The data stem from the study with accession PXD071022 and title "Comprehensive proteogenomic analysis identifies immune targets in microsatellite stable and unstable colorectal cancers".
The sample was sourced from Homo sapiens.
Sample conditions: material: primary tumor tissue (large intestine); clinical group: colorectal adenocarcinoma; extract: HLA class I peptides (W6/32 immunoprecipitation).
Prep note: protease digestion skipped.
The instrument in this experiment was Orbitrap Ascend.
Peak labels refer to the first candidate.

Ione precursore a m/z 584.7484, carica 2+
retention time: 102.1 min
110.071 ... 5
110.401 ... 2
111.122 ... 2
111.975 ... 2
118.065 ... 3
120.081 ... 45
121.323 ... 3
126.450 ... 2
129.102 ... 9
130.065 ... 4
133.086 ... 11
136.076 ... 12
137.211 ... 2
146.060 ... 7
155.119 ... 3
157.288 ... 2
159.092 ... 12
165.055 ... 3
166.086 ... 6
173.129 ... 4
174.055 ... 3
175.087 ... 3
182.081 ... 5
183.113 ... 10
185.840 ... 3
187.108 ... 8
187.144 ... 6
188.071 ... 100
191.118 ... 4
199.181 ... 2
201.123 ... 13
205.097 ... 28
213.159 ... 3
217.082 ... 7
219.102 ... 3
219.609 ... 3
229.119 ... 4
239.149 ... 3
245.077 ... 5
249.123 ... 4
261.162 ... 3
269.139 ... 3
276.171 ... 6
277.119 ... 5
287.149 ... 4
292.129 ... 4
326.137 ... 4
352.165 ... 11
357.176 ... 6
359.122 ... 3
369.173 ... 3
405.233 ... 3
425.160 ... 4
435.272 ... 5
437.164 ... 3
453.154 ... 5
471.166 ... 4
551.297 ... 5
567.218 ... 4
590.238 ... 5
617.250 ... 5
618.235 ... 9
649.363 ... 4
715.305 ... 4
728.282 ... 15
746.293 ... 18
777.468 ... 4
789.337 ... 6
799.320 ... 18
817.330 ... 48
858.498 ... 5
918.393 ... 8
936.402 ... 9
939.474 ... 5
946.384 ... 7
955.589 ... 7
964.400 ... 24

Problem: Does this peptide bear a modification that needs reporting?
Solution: No modification to report.

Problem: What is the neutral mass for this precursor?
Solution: It comes to 1167.482 Da, via (m/z − 1.00728) × 2.

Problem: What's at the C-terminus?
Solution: Tryptophan (W)

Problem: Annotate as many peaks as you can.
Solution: 205.10 = y1 +W | 352.17 = y2 +F | 471.17 = b4 | 618.24 = b5 +F | 746.29 = b6 +Q | 817.33 = b7 +A | 964.40 = b8 +F | 453.15 = b4-H2O | 728.28 = b6-H2O | 799.32 = b7-H2O | 946.38 = b8-H2O | 590.24 = a5 | 789.34 = a7 | 936.40 = a8 | 110.07 = imm. H | 120.08 = imm. F | 159.09 = imm. W

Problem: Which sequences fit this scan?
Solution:
1) ETCHFQAFW (very high, 99%)

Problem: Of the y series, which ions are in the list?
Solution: y1 and y2.

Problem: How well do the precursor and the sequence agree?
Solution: Computed m/z 584.7477, giving +1.3 ppm error.

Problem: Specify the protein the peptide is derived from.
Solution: Eukaryotic translation initiation factor 3 subunit K (EIF3K, Q9UBQ5), residues 110 to 118.